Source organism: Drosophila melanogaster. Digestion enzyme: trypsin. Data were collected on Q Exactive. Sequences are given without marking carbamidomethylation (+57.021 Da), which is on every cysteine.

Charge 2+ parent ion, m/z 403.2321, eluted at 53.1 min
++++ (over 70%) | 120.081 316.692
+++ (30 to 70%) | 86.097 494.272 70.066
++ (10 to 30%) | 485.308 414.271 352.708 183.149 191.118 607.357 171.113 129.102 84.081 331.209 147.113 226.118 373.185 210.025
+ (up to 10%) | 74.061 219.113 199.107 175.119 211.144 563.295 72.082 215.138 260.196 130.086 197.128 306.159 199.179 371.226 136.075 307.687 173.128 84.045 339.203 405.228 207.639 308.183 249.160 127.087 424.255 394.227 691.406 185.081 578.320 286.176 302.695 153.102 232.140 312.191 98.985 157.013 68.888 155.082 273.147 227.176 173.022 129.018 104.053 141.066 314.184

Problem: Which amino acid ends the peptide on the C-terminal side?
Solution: Arginine, R.

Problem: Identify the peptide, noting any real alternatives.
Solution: TPIYVGR
Match confidence: secure

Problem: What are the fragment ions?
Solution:
imm P	70.066
imm V	72.082
a1	74.061
imm L/I	86.097
imm Y	136.075
a2	171.113
y1	175.119
b2	199.107
y2	232.140
b3	312.191
y3-NH3	314.184
y3	331.209
y6++	352.708
p-H2O++	394.227
y4	494.272
y5	607.357

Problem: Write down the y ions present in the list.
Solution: y1, y2, y3, y4, y5 and y6.

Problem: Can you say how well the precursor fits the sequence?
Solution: Theoretical m/z 403.2320; mass error +0.3 ppm.

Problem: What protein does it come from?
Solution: IP19903p (CG3884-RB, C6SV36), residues 39 to 45; it is shared, with other genes numbering 1.